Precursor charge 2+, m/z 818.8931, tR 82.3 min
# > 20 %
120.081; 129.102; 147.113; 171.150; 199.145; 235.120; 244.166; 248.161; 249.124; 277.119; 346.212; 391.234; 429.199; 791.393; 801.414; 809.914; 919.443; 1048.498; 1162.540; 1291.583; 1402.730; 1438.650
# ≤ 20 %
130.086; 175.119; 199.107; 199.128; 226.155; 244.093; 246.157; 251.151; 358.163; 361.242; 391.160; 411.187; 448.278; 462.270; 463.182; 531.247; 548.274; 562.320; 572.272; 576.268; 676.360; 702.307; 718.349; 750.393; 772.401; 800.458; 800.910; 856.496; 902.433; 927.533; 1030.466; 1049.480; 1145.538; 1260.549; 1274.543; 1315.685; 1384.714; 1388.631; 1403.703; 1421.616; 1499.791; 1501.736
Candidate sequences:
* VVFENEQDNNSLTK - 0.90
Molecular formula: C69H109N19O27
Monoisotopic mass: 1635.7740 Da
Share of listed intensity explained: 53%
Cleavages seen: 12 of 13
Organism: Mus musculus
Observed mass: 1635.772 Da
Order not shown by the fragments: none
Peak labels: 120.081 immonium F, 129.102 y1-H2O, 130.086 y1-NH3, 147.113 y1, 171.150 a2, 199.145 b2, 244.093 int EN, 248.161 y2, 249.124 int FE-CO, 277.119 int FE, 346.212 b3, 361.242 y3, 391.160 int FEN, 448.278 y4, 562.320 y5, 572.272 b5-NH3, 676.360 y6, 718.349 b6, 791.393 y7, 902.433 y8-NH3, 919.443 y8, 1030.466 y9-H2O, 1048.498 y9, 1162.540 y10, 1274.543 y11-NH3, 1291.583 y11, 1421.616 y12-NH3, 1438.650 y12

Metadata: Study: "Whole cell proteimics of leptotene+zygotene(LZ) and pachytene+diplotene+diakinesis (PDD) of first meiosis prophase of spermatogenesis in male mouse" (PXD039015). Species: Mus musculus. Proteins were subjected to digestion with trypsin. Spectra were recorded on Q Exactive Plus using HCD fragmentation.